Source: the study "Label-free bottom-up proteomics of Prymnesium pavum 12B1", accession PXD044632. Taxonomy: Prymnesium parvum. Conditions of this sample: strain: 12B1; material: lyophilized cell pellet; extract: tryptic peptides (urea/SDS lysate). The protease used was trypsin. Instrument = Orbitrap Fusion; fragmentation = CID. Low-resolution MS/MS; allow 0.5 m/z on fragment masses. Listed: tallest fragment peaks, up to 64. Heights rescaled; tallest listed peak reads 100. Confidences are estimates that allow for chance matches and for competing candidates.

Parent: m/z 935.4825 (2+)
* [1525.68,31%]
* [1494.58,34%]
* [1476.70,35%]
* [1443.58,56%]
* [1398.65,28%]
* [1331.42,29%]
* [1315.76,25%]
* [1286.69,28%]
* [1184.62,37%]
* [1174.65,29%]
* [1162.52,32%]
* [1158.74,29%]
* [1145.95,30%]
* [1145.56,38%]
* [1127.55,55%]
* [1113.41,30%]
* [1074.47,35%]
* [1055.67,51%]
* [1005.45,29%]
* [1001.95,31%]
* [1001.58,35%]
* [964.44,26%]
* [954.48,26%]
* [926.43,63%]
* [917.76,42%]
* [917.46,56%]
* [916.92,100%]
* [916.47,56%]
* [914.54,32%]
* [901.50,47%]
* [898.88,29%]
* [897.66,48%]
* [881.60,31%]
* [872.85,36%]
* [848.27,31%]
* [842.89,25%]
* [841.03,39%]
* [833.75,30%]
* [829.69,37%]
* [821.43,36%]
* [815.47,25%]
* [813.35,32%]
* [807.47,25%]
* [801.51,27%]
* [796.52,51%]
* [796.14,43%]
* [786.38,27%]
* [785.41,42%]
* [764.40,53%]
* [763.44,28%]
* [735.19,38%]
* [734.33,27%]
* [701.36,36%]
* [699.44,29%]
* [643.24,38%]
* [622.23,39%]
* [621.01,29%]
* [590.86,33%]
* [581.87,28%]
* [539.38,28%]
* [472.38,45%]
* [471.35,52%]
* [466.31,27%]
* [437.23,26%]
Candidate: ILEAQMETGTPYLLYK (0.99)
Molecular formula: C86H136N18O26S | Calculated monoisotopic mass: 1868.9594 Da | Mass error: -4.8 ppm | Explained intensity: 21% | Bonds covered: 8 of 15 | Protein: Ribonucleoside-diphosphate reductase (AB1Y20_016621, A0AB34IDI0) | Protein positions: 414-429 | Taxon: Prymnesium parvum
Fragment annotation:
699.44  y5+
796.52  y6+ +P
897.66  y7+ +T
954.48  y8+ +G
1055.67  y9+ +T
1184.62  y10+ +E
1315.76  y11+ +M
1443.58  y12+ +Q
815.47  b7+
916.47  b8+ +T
1074.47  b10+ +GT
926.43  prec-H2O++